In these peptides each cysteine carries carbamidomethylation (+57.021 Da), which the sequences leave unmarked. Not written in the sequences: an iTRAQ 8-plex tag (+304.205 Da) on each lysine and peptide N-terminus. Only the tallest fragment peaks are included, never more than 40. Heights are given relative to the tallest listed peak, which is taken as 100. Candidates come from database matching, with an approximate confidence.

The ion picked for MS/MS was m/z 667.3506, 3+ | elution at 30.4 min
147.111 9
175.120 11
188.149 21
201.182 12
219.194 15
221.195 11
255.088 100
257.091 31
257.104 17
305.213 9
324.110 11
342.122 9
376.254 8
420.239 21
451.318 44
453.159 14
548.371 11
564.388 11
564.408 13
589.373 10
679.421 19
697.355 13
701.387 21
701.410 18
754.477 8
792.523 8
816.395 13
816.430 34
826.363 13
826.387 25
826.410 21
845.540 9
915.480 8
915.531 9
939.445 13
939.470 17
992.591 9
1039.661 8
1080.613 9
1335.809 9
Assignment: DYGGELFVNGEIVQR
Assignment confidence: good
Elemental formula: C82[13C]7H138N23[15N]O28 | Explained intensity: 17% | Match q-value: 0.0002 | Protein: Multiple organellar RNA editing factor 2 (Ahy_B09g097901, A0A444XQ41) | Protein's organism: Arachis hypogaea | Neutral mass: 1999.030 Da | Order not fixed by the main ion series: Y2-G4, F7-N9, G10-Q14
Annotation:
* 826.387 = b5+
* 420.239 = b1+
* 701.387 = y6+
* 939.470 = b6+
* 697.355 = b4+
* 175.120 = y1+
* 305.213 = whole tag

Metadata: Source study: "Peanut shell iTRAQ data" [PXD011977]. Species of origin: Arachis hypogaea. The sample: run type: fraction series; material: shell; extract: high-pH reversed-phase peptide fraction; itraq channels: mixed treatment conditions. The peptides come from proteins digested with trypsin. Source instrument: TripleTOF 5600.